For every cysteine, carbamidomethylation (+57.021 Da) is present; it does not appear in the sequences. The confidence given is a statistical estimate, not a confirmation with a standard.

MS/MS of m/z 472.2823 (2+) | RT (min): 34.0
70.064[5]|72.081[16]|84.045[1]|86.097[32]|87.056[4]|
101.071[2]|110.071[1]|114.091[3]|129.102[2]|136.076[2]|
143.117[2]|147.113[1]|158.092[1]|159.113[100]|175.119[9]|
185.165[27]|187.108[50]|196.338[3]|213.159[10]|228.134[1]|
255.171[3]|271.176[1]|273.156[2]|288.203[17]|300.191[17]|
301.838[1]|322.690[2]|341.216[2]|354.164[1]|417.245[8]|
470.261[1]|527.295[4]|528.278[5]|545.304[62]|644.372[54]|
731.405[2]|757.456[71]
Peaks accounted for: [(159.113, "a2"), (757.456, "y6"), (545.304, "y4"), (644.372, "y5"), (187.108, "b2"), (86.097, "imm. L/I"), (185.165, "internal VL-CO"), (288.203, "y2"), (300.191, "b3"), (72.081, "imm. V"), (213.159, "internal VL"), (175.119, "y1"), (417.245, "y3"), (528.278, "y4-NH3"), (527.295, "y4-H2O"), (322.690, "y5²⁺"), (101.071, "imm. Q"), (341.216, "internal LVQ"), (273.156, "y4²⁺"), (470.261, "internal LVQE"), (271.176, "y2-NH3"), (158.092, "y1-NH3"), (84.045, "imm. E-H2O"), (228.134, "internal VQ")]
Possible sequences:
* SVLVQELR | 0.99
Modifications: none; Calculated monoisotopic mass: 942.5498 Da; Precursor error: +0.2 ppm; Matched intensity: 94%; Cleavages seen: 6 of 7; Precursor neutral mass: 942.550 Da; Residues the ladder does not order: S1-V2

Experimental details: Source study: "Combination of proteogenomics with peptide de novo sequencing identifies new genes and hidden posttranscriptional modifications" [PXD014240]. The specimen is from Sordaria macrospora. Sample conditions: strain: R19027 (wild type); genotype: wild type; genome: PRJNA391581; material: mycelium; time: 7 days; medium: BMM liquid medium; method: trypsin digestion, pH 8. Proteolytic enzyme: trypsin.